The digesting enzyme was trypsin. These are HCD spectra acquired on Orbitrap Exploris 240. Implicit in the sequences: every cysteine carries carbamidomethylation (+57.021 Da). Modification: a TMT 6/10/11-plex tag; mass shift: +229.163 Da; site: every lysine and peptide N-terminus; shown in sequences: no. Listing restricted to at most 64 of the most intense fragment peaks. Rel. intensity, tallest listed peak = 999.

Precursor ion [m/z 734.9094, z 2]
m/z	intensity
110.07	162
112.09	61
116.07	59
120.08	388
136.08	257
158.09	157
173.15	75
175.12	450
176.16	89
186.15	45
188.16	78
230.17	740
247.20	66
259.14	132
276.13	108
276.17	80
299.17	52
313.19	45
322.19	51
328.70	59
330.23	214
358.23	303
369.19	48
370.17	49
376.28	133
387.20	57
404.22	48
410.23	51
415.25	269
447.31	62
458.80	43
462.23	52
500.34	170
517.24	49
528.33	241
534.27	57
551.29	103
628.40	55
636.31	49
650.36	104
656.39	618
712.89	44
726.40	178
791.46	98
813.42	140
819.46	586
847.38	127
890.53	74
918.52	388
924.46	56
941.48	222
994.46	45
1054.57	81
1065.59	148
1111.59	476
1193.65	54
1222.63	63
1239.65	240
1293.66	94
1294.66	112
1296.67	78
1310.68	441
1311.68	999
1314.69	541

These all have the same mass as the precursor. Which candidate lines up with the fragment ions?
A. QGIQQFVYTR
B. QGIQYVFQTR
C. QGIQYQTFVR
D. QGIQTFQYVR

Candidate B, QGIQYVFQTR. How many b and y ions match? 11 for A, 17 for B, 11 for C and 9 for D.

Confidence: 99%
Identified fragments: [(175.12, "y1"), (276.17, "y2"), (404.22, "y3"), (551.29, "y4"), (650.36, "y5"), (813.42, "y6"), (941.48, "y7"), (1054.57, "y8"), (1111.59, "y9"), (358.23, "b1"), (415.25, "b2"), (528.33, "b3"), (656.39, "b4"), (819.46, "b5"), (918.52, "b6"), (1065.59, "b7"), (1193.65, "b8"), (158.09, "y1-NH3"), (259.14, "y2-NH3"), (387.20, "y3-NH3"), (534.27, "y4-NH3"), (924.46, "y7-NH3"), (330.23, "a1"), (500.34, "a3"), (628.40, "a4"), (791.46, "a5"), (890.53, "a6"), (726.40, "precursor-NH3²⁺"), (276.13, "int. FQ"), (299.17, "int. GIQ"), (462.23, "int. GIQY"), (112.09, "R-NH3 immonium"), (120.08, "F immonium"), (136.08, "Y immonium"), (230.17, "cleaved tag")]